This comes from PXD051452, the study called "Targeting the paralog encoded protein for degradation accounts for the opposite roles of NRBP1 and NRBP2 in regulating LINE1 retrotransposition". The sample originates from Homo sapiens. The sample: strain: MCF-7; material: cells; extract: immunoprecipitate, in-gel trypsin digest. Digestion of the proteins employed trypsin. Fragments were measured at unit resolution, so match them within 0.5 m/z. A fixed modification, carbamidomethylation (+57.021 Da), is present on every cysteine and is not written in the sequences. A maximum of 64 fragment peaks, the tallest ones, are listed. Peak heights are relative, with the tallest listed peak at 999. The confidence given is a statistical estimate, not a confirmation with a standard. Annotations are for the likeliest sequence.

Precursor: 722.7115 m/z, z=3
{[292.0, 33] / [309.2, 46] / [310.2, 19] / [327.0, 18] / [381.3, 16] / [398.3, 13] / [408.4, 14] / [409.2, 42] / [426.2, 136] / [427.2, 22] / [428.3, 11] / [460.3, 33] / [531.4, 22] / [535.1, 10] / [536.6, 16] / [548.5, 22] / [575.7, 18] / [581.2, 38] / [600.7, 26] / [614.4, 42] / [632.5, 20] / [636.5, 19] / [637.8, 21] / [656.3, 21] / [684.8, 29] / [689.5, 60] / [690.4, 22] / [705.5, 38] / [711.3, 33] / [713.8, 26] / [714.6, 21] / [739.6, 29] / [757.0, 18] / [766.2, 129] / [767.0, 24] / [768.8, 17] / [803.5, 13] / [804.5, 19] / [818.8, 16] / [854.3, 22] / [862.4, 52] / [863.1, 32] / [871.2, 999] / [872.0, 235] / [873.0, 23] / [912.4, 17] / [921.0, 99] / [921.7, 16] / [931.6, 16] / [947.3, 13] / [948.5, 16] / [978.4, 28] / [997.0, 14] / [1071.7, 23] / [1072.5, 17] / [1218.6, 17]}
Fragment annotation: 460.3 y4 | 531.4 y5 | 689.5 y7 | 1071.7 y11 | 766.2 y15^2+ | 871.2 y17^2+ | 921.0 y18^2+ | 978.4 y19^2+ | 426.2 b4 | 548.5 b10^2+ | 739.6 b14^2+ | 854.3 b17^2+ | 309.2 b3-18 | 409.2 b4-17 | 705.5 a7 | 427.2 b4 isotope | 690.4 y7 isotope | 1072.5 y11 isotope
Likeliest peptide: NPDVPLPSKFPGEVGTAGEVR, probability 0.99
Mods: none | Chemical formula: C96H152N26O31 | Precursor mass error: +0.5 ppm | Residues whose order the peaks leave open: N1-P2, P5-L6, P7-F10, P11-V14, G15-T16, G18-R21